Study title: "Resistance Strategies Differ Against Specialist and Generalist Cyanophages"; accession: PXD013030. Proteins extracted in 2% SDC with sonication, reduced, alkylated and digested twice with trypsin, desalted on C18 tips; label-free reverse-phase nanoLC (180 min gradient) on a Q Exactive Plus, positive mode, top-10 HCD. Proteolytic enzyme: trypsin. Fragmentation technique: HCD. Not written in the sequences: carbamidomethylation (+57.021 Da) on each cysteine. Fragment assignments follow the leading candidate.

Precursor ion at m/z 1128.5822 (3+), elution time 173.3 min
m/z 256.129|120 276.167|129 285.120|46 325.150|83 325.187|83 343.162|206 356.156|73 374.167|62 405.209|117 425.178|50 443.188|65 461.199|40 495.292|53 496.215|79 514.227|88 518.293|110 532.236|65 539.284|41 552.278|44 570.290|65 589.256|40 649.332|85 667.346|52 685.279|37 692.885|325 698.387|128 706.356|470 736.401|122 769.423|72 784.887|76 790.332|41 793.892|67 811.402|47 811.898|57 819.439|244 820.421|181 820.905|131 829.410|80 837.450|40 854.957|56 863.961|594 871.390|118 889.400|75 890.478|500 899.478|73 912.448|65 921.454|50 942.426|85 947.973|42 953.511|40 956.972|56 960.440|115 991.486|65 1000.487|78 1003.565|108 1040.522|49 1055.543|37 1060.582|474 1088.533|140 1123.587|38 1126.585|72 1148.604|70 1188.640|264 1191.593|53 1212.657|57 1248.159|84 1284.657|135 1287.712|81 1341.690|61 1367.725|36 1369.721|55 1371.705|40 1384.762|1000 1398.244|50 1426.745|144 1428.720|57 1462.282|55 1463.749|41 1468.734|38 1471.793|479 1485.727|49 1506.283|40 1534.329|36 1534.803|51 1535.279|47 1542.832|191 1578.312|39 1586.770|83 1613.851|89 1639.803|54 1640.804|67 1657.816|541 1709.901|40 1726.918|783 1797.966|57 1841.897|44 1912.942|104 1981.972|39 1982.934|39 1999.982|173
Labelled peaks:
m/z 276.17: y2 +TR
m/z 405.21: y3 +E
m/z 518.29: y4 +I
m/z 649.33: y5 +M
m/z 706.36: y6 +G
m/z 819.44: y7 +L
m/z 890.48: y8 +A
m/z 1003.57: y9 +I
m/z 1060.58: y10 +G
m/z 1188.64: y11 +Q
m/z 1287.71: y12 +V
m/z 1384.76: y13 +P
m/z 692.89: y13^2
m/z 1471.79: y14 +S
m/z 736.40: y14^2
m/z 1542.83: y15 +A
m/z 1726.92: y17 +P[Oxidation]A
m/z 863.96: y17^2
m/z 1797.97: y18 +A
m/z 899.48: y18^2
m/z 1148.60: y23^2
m/z 1212.66: y24^2 +K
m/z 1248.16: y25^2 +A
m/z 1369.72: y28^2 +GSV
m/z 1398.24: y29^2 +G
m/z 1426.75: y30^2 +G
m/z 1462.28: y31^2 +A
m/z 374.17: b5
m/z 461.20: b6 +S
m/z 532.24: b7 +A
m/z 589.26: b8 +G
m/z 790.33: b11 +GGS
m/z 889.40: b12 +V
m/z 960.44: b13 +A
m/z 1088.53: b14 +K
m/z 1284.66: b16 +PV
m/z 1485.73: b18 +SN
m/z 1586.77: b19 +T
m/z 793.89: b19^2
m/z 1657.82: b20 +A
m/z 829.41: b20^2
m/z 1841.90: b22 +P[Oxidation]A
m/z 921.45: b22^2
m/z 1912.94: b23 +A
m/z 956.97: b23^2
m/z 1999.98: b24 +S
m/z 1000.49: b24^2
m/z 1367.73: y13-17
m/z 1709.90: y17-17
m/z 854.96: y17-18^2
m/z 356.16: b5-18
m/z 443.19: b6-18
m/z 514.23: b7-18
m/z 871.39: b12-18
m/z 942.43: b13-18
m/z 784.89: b19-18^2
m/z 1639.80: b20-18
m/z 820.91: b20-17^2
m/z 912.45: b22-18^2
m/z 947.97: b23-18^2
m/z 1981.97: b24-18
m/z 1982.93: b24-17
m/z 991.49: b24-18^2
m/z 256.13: int. AP[Oxidation]A
m/z 325.19: int. PVQ
m/z 343.16: int. P[Oxidation]AAS
m/z 495.29: int. PVQGI
m/z 539.28: int. P[Oxidation]AASPV
m/z 570.29: int. PVSNTA
m/z 1640.80: b20-18+i
ID: SAASGSAGGGSVAKPVSNTAP[Oxidation]AASPVQGIALGMIETR (99%)
Calculated mass: 3382.7151 Da; Precursor mass error: +2.9 ppm; Share of listed intensity explained: 86%; Cleavages seen: 27 of 36; Order not shown by the fragments: S1-G5, G10-S11, P15-V16, S17-N18, P21-A22, T36-R37